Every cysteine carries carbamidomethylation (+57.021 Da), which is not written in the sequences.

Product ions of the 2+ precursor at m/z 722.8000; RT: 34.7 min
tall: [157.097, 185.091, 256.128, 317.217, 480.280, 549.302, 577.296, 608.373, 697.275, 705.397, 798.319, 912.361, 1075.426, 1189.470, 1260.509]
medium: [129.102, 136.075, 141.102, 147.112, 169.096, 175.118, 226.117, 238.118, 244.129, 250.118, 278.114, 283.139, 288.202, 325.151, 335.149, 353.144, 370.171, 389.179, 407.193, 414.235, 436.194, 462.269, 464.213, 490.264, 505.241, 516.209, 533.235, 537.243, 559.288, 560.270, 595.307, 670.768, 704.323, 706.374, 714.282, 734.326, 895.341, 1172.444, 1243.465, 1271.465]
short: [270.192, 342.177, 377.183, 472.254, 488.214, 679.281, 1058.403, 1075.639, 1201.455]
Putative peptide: SPANYNTCTTCR
Confidence in the match: 0.99
Modified residues: only the fixed ones
Chemical formula: C56H89N19O22S2
Explained intensity: 55%
Backbone bonds with an ion: 11 of 11
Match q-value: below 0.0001
Neutral mass: 1443.585 Da
Fragment matches: 912.36 = y7; 1189.47 = y9; 1075.43 = y8; 185.09 = b2; 157.10 = a2; 798.32 = y6; 256.13 = b3; 1260.51 = y10; 697.28 = y5; 238.12 = b3-18; 283.14 = PAN internal; 370.17 = b4; 175.12 = y1; 353.14 = b4-17; 136.08 = imm(Y); 436.19 = y3; 169.10 = PA internal; 537.24 = y4; 533.24 = b5; 1172.44 = y9-17; 895.34 = y7-17; 714.28 = precursor-17^2; 670.77 = y11-17^2; 335.15 = y2; 141.10 = PA-28 internal; 516.21 = b5-17; 278.11 = NY internal; 505.24 = a5; 250.12 = NY-28 internal; 679.28 = y11^2; 342.18 = a4; 1058.40 = y8-17

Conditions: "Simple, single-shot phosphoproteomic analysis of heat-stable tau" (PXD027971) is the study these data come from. The study covers Macaca mulatta and Rattus norvegicus. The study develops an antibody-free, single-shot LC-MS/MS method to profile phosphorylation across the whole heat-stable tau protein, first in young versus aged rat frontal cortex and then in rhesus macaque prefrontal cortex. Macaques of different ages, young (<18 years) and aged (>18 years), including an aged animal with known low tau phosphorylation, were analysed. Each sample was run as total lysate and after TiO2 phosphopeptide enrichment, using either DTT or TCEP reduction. Sample details: material: dorsolateral prefrontal cortex; time: 25.3 years of age; age group: aged; extract: heat-stable fraction, total lysate (unenriched). Peptides were produced with trypsin as the protease. Mass spectrometer used: Q Exactive.